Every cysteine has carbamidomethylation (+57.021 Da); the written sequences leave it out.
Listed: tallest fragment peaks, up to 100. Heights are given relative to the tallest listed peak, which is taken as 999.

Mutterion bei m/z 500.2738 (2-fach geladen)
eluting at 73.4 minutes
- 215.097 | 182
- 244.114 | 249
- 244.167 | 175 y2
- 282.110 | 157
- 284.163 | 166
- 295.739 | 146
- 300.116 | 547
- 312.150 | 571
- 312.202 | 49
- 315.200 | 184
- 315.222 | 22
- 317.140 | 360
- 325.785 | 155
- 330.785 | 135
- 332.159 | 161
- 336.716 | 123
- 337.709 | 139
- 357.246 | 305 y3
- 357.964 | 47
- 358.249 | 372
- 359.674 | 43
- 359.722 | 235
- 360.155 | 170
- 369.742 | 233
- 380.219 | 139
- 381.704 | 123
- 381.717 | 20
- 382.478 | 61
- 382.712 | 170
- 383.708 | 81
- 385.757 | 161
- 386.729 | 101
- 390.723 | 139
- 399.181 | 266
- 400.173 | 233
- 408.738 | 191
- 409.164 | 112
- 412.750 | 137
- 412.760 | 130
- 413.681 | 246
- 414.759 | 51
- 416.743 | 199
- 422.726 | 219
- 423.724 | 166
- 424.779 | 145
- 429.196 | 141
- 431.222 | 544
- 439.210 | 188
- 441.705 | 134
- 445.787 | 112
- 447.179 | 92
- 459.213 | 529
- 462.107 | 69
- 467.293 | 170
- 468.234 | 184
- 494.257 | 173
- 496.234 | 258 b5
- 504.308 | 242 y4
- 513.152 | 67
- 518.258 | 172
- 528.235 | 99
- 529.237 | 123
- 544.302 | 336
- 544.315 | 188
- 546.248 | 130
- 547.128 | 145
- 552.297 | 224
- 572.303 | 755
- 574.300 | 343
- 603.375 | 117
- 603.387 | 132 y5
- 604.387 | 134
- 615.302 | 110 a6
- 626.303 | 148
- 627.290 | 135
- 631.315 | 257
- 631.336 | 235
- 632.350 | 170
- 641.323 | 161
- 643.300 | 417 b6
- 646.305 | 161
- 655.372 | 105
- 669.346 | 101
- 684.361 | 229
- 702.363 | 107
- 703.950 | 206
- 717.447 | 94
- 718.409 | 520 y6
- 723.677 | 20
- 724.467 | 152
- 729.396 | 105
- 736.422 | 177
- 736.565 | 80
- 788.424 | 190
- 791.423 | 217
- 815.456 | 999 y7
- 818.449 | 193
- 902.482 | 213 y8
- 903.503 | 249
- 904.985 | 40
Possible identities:
1. PSPDVFLPK: 0.99
Elemental formula: C48H74N10O13
Calculated monoisotopic mass: 998.5437 Da
Intensity explained: 17%
Bond coverage: 7 of 8
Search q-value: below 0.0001
Cleavage: one end was not made by the enzyme
Order not shown by the fragments: P8-K9

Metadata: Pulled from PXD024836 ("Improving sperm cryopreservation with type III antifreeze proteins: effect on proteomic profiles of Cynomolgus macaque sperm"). Digestion of the proteins employed trypsin. Data were collected on timsTOF Pro.